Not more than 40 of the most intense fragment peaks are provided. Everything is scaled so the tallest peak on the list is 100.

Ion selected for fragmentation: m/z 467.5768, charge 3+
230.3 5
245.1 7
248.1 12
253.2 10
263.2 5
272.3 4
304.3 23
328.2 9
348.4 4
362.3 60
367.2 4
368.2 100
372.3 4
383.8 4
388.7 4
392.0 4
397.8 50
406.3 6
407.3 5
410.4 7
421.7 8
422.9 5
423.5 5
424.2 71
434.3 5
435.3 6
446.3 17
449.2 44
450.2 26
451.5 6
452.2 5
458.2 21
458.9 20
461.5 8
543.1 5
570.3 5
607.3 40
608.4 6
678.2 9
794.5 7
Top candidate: [TMT6plex]-HGEK[Acetyl]APM[Oxidation]TSR
Match probability: 99%
Mods: a TMT 6/10/11-plex tag on the N-terminus, acetylation on K4 and oxidation on M7; Formula: C55[13C]4H98N17[15N]O19S; Calculated monoisotopic mass: 1399.7081 Da; Mass error: +0.3 ppm; Intensity explained: 47%; Bonds covered: 6 of 9; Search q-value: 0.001; Observed mass: 1399.709 Da
Explained peaks:
230.3 5 ?
245.1 7 y2-NH3
248.1 12 ?
253.2 10 ?
263.2 5 ?
272.3 4 ?
304.3 23 y5 2+
328.2 9 ?
348.4 4 ?
362.3 60 b4 2+
367.2 4 b1
368.2 100 ?
372.3 4 ?
383.8 4 ?
388.7 4 ?
392.0 4 ?
397.8 50 b5 2+
406.3 6 b2-H2O
407.3 5 ?
410.4 7 ?
421.7 8 ?
422.9 5 ?
423.5 5 ?
424.2 71 b2
434.3 5 ?
435.3 6 ?
446.3 17 b6 2+
449.2 44 ?
450.2 26 ?
451.5 6 ?
452.2 5 ?
458.2 21 ?
458.9 20 ?
461.5 8 ?
543.1 5 ?
570.3 5 b8 2+
607.3 40 y5
608.4 6 y5 M+1
678.2 9 y6
794.5 7 b5

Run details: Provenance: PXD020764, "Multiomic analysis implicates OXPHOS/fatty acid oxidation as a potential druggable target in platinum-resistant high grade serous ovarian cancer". The sample was obtained from Homo sapiens. Experimental condition: material: cells; health: high grade serous ovarian cancer; extract: acetyl-lysine peptide enrichment (acetylome); multiplexed conditions: cell line pairs (platinum-sensitive and resistant), carboplatin 8 h, 24 h or vehicle, plus bridge channel. The peptides result from digestion with trypsin. The instrument was Orbitrap Fusion, and the fragmentation method was CID. Low-resolution MS/MS; allow 0.5 m/z on fragment masses.